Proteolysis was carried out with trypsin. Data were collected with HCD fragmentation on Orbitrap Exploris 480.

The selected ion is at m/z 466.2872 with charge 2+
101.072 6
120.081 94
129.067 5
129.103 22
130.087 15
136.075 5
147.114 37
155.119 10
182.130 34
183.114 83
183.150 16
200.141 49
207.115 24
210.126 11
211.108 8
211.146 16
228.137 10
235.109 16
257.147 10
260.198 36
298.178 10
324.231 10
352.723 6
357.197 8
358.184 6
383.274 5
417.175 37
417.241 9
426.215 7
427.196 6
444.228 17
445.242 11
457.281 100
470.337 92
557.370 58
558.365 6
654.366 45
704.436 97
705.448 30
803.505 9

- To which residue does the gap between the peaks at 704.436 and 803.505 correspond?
  A gap of 99.069 fits valine (V), residue mass 99.068.

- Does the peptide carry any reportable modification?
  Nope.

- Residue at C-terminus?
  Lysine, K.

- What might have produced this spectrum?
  QVFSPIIK, 99%

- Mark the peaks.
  {"101.07": "a1", "120.08": "imm. F", "129.10": "y1-H2O", "130.09": "y1-NH3", "147.11": "y1", "183.15": "int PI-CO", "200.14": "a2", "207.12": "int FS-CO", "210.13": "b2-H2O", "211.11": "b2-NH3", "211.15": "int PI", "228.14": "b2", "235.11": "int FS", "260.20": "y2", "298.18": "int SPI", "324.23": "int PII", "352.72": "y6^2", "357.20": "b3-H2O", "444.23": "b4-H2O", "457.28": "parent-H2O^2", "470.34": "y4", "557.37": "y5", "654.37": "b6-H2O", "704.44": "y6", "803.51": "y7"}

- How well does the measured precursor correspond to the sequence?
  m/z (calc) = 466.2842; error = +6.4 ppm.